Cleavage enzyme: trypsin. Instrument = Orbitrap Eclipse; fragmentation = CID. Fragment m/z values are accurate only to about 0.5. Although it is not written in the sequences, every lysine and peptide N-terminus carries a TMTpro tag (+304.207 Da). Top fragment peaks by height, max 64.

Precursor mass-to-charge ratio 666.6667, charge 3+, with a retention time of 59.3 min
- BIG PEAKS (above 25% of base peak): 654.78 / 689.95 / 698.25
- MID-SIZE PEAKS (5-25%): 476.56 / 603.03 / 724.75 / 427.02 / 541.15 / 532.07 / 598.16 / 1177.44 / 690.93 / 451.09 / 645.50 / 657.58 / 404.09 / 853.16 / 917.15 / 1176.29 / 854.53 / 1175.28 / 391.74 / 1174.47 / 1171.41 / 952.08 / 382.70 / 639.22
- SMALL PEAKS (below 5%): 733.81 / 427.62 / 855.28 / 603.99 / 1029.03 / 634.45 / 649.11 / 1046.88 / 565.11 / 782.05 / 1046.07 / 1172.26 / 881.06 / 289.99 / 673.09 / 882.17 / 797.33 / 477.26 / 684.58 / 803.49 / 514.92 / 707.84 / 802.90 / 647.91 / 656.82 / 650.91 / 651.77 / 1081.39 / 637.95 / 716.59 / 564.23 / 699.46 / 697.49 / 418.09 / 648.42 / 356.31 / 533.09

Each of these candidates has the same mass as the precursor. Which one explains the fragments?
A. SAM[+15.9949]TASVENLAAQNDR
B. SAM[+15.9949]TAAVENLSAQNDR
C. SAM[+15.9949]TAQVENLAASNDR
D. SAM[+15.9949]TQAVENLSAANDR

Answer: B
b and y ions with a match: 8 for A, 12 for B, 4 for C and 3 for D.

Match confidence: 99%
Annotation: 654.78 b10(2+), 689.95 y6, 698.25 b11(2+), 476.56 b7(2+), 603.03 y5, 724.75 b12-H2O(2+), 427.02 b6(2+), 541.15 b8(2+), 532.07 y4, 598.16 b9(2+), 1177.44 b9-H2O, 690.93 y6 13C, 404.09 y3, 853.16 b6, 917.15 y8, 603.99 y5 13C, 782.05 b5, 289.99 y2, 673.09 y6-NH3, 1081.39 b8, 533.09 y4 13C